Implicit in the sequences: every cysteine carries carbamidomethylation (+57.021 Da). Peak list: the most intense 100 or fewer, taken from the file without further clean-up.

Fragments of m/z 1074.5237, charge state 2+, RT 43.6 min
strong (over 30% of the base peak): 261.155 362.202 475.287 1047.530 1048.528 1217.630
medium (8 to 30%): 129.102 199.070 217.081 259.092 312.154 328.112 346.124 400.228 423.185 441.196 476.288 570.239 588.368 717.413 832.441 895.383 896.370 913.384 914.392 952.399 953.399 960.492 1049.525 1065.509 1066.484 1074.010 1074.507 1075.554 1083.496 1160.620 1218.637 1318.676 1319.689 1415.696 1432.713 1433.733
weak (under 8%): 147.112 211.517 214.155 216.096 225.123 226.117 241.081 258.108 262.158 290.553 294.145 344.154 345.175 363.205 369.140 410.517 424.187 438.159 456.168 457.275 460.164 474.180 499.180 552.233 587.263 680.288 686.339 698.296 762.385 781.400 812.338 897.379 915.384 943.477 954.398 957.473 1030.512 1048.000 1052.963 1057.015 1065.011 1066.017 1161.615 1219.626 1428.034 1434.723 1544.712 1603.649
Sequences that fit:
1. QLSEEQNTGISQDEILTNK with an M+1 precursor (probable)
Mods: none | Molecular formula: C88H147N25O37 | Calculated monoisotopic mass: 2146.0390 Da | Share of listed intensity explained: 77% | Cleavages seen: 14 of 18
Ion assignments: 129.102 = y1-H2O, 147.112 = y1, 199.070 = int. SE-H2O, 214.155 = a2, 216.096 = int. NT, 217.081 = int. SE, 225.123 = b2-NH3, 241.081 = int. EE-H2O, 258.108 = int. EQ, 259.092 = int. EE, 261.155 = y2, 262.158 = y2 iso1, 312.154 = b3-NH3, 328.112 = int. SEE-H2O, 344.154 = int. QNT, 345.175 = y3-NH3, 346.124 = int. SEE, 362.202 = y3, 363.205 = y3 iso1, 441.196 = b4-NH3, 457.275 = y4-H2O, 460.164 = int. SQDE, 474.180 = int. SEEQ, 475.287 = y4, 476.288 = y4 iso1, 570.239 = b5-NH3, 587.263 = b5, 588.368 = y5, 698.296 = b6-NH3, 717.413 = y6, 812.338 = b7-NH3, 832.441 = y7, 913.384 = b8-NH3, 914.392 = b8-NH3 iso1, 943.477 = y8-NH3, 960.492 = y8, 1030.512 = y9-NH3, 1047.530 = y9, 1048.528 = y9 iso1, 1049.525 = y9 iso2, 1065.011 = precursor-H2O 2+, 1065.509 = precursor-NH3 2+, 1066.017 = precursor-NH3 2+ iso1, 1083.496 = b10-NH3, 1160.620 = y10, 1161.615 = y10 iso1, 1217.630 = y11, 1218.637 = y11 iso1, 1318.676 = y12, 1319.689 = y12 iso1, 1415.696 = y13-NH3, 1432.713 = y13

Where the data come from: The sample comes from Homo sapiens. Proteins were subjected to digestion with trypsin. MS2 fragmentation method: HCD.